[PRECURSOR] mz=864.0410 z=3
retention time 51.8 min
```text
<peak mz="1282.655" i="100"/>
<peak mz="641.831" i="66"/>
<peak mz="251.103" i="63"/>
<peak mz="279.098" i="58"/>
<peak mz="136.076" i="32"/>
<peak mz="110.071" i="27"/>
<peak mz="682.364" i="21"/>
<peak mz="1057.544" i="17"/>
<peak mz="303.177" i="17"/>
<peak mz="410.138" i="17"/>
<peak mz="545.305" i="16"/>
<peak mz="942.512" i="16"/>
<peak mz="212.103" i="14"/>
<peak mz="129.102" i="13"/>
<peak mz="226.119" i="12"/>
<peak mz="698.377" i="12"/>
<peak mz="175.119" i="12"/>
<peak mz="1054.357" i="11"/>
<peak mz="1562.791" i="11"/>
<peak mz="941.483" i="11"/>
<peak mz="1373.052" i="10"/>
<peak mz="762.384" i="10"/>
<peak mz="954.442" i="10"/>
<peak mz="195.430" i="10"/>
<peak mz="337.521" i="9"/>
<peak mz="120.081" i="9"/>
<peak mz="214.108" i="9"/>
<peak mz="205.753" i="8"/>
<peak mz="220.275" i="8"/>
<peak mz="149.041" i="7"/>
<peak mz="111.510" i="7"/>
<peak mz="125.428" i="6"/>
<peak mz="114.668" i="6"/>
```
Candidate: DYMMM(ox)DNDYLPQDFLHLEQR (70%); DYMM(ox)MDNDYLPQDFLHLEQR (30%)
The peaks do not settle the modification site.
Precursor neutral mass: 2589.101 Da
Annotated peaks for the first candidate:
m/z 175.12: y1
m/z 303.18: y2
m/z 545.31: y4
m/z 682.36: y5
m/z 942.51: y7
m/z 1057.54: y8
m/z 1282.66: y10
m/z 641.83: y10(2+)
m/z 698.38: y11(2+)
m/z 279.10: b2
m/z 410.14: b3
m/z 251.10: a2
m/z 226.12: internal PQ
m/z 110.07: H immonium
m/z 120.08: F immonium
m/z 136.08: Y immonium

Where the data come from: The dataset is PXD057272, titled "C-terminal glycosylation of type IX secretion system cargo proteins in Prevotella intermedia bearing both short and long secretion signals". organism=Prevotella intermedia ATCC 25611 = DSM 20706. Conditions of this sample: strain: ATCC 25611; medium: brain-heart infusion and tryptic soy broth with hemin, vitamin K and cysteine; time: 24 h growth. Protein digestion was performed with trypsin. The experiment used Orbitrap Fusion Lumos as its mass spectrometer.